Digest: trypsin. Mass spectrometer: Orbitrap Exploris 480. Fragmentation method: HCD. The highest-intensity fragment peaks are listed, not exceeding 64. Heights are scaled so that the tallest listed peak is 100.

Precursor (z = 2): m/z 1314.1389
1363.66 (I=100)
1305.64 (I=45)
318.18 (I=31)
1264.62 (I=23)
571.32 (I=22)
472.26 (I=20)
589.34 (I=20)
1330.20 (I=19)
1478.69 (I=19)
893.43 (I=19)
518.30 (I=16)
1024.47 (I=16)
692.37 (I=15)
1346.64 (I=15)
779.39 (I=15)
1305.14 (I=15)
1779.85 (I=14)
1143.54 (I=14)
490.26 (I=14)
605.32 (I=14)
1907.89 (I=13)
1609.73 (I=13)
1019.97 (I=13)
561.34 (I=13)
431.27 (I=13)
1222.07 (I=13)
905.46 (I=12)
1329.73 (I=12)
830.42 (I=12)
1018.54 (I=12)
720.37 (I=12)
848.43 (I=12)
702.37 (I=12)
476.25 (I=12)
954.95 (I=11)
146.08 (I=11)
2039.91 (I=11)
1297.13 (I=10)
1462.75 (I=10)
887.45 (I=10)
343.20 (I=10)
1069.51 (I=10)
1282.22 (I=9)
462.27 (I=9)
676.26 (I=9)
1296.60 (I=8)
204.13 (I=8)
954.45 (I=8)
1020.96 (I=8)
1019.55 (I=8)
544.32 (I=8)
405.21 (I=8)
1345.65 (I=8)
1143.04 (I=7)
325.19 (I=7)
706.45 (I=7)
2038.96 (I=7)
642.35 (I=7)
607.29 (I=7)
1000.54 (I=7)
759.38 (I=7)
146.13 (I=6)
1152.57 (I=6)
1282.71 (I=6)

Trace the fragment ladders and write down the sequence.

In neutral form, the 2+ precursor at m/z 1314.1389 has a mass of 2626.263 Da.

y ladder from the C-terminus, baseline water + proton = 19.018:
y2 204.13: +185.11 = tentatively G + K, order unknown
y3 318.18: +114.05 = N
y4 431.27: +113.09 = L/I
y5 518.30: +87.03 = S
y6 605.32: +87.02 = S
y7 692.37: +87.05 = S
y8 779.39: +87.02 = S
y9 893.43: +114.04 = N
y10 1024.47: +131.04 = M
y11 1152.57: +128.10 = K
y13 1363.66: +211.09 = tentatively N + P, order unknown
y14 1478.69: +115.03 = D
y15 1609.73: +131.04 = M
y17 1779.85: +170.12 = tentatively A + V, or G + L/I, order unknown
y? 1907.89: +128.04 = tentatively Q, or A + G, order unknown
Taking the last y ion from MH+ leaves 719.38 = a gap that this step does not resolve

In the b series, reading runs from the N-terminus and begins at a proton (1.007):
b? 343.20: +342.19 = tentatively R + W, order unknown
b? 490.26: +147.06 = F
b? 589.34: +99.08 = V
b? 720.37: +131.03 = M
b? 848.43: +128.06 = tentatively Q, or A + G, order unknown
b? 905.46: +57.03 = G
b? 1018.54: +113.08 = L/I
b? 1264.62: +246.08 = tentatively D + M, order unknown

These singly charged ions give only part of the sequence: <342.19>FVM<128.06>GLMD<211.09>KMNSSSSLN<185.11>. Each L may be isoleucine.

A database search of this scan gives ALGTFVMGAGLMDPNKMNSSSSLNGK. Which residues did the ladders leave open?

Gap 342.19 -> ALGT (342.190)
Gap 128.06 -> GA (128.059)
Gap 211.09 -> PN (211.096)
Gap 185.11 -> GK (185.116)
Whole peptide: calculated 2626.255 Da, measured 2626.263.

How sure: very high
Fragment assignments: 204.13 (y2), 318.18 (y3), 431.27 (y4), 518.30 (y5), 605.32 (y6), 692.37 (y7), 779.39 (y8), 893.43 (y9), 1024.47 (y10), 1152.57 (y11), 1363.66 (y13), 1478.69 (y14), 1609.73 (y15), 1779.85 (y17), 1907.89 (y19), 954.45 (y19^2), 2038.96 (y20), 1019.97 (y20^2), 1069.51 (y21^2), 1143.04 (y22^2), 1222.07 (y24^2), 343.20 (b4), 490.26 (b5), 589.34 (b6), 720.37 (b7), 848.43 (b9), 905.46 (b10), 1018.54 (b11), 1264.62 (b13), 1345.65 (y13-H2O), 1346.64 (y13-NH3), 325.19 (b4-H2O), 472.26 (b5-H2O), 571.32 (b6-H2O), 702.37 (b7-H2O), 759.38 (b8-H2O), 830.42 (b9-H2O), 887.45 (b10-H2O), 1000.54 (b11-H2O), 462.27 (a5), 561.34 (a6), 1305.14 (parent-H2O^2), 1305.64 (parent-NH3^2), 405.21 (int(GTFV)), 954.95 (y19^2+i), 1143.54 (y22^2+i)